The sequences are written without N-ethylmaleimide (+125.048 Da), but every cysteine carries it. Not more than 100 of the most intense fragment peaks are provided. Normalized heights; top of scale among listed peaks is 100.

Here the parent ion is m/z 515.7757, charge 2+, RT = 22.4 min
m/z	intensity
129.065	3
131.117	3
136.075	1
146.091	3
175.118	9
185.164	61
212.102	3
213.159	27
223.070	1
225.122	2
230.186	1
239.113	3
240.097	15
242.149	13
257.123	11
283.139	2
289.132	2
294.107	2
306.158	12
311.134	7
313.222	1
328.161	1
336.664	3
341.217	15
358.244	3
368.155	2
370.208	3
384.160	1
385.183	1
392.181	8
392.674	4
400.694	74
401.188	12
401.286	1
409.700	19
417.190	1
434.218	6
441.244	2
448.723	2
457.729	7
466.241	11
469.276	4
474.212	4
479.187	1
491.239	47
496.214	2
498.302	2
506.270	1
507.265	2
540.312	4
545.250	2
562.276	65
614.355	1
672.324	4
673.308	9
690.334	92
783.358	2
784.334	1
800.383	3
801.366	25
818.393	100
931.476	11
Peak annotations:
mz,ion
129.07,internal AG
175.12,y1
185.16,a2
213.16,b2
242.15,internal LQ
257.12,internal QQ
289.13,y2-NH3
306.16,y2
313.22,a3
328.16,internal QQA
341.22,b3
370.21,internal LQQ
385.18,internal QQAG
401.19,y7-NH3(2+)
409.70,y7(2+)
417.19,y3-NH3
434.22,y3
441.24,internal LQQA
457.73,y8-NH3(2+)
466.24,y8(2+)
469.28,b4
474.21,y4-NH3
491.24,y4
507.27,prec-NH3(2+)
540.31,b5
545.25,y5-NH3
562.28,y5
673.31,y6-NH3
690.33,y6
801.37,y7-NH3
818.39,y7
931.48,y8
Leading candidate: VLQQAGQMR
Confidence: 0.99
Lower-ranked matches: none found
PTMs: none | Calculated monoisotopic mass: 1029.5389 Da | Error: -2.0 ppm | Explained intensity: 78% | Cleavages seen: 8 of 8 | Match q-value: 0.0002

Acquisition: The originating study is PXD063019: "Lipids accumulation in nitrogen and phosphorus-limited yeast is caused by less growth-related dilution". Species listed for the study: Yarrowia lipolytica and Rhodotorula toruloides. The digestion used trypsin. Note that fragmentation was by HCD.